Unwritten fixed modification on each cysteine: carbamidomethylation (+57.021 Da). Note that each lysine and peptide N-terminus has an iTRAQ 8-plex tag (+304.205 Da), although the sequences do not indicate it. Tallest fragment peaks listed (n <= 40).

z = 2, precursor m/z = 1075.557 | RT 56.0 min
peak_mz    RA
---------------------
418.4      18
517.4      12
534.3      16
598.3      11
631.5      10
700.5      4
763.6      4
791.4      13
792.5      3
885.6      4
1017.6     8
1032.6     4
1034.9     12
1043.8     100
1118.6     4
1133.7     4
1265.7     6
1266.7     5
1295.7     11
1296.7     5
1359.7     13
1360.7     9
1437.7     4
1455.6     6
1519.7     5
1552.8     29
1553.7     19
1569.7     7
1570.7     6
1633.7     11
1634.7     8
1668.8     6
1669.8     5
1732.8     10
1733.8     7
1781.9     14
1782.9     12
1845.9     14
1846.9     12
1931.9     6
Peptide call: LVNCPETFTADM[Oxidation]K
Match probability: 0.99
Modifications: oxidation on M12
Bonds covered: 9 of 12
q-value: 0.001
Order taken from the database: P5-E6, T9-A10, M12-K13
Peak identities: b1 at 418.4; b2 at 517.4; y2 at 598.3; b3 at 631.5; a4 at 763.6; b4 at 791.4; b4 13C at 792.5; y5 at 885.6; b6 at 1017.6; y6 at 1032.6; b7 at 1118.6; y7 at 1133.7; b8 at 1265.7; b8 13C at 1266.7; y9 at 1359.7; y9 13C at 1360.7; b10 at 1437.7; y10 at 1519.7; b11 at 1552.8; b11 13C at 1553.7; y11 at 1633.7; y11 13C at 1634.7; y12 at 1732.8; y12 13C at 1733.8

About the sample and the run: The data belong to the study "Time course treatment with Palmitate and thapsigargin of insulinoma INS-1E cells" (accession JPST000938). The sample was sourced from Rattus rattus. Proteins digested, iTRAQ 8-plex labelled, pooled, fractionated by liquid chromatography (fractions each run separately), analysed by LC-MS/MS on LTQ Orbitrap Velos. Sample details: material: INS-1E insulinoma cells; strain: INS-1E. Protease for the digest: trypsin. Peptides were fragmented with CID and the spectra were recorded on LTQ Orbitrap Velos. Fragments were measured at unit resolution, so match them within 0.5 m/z.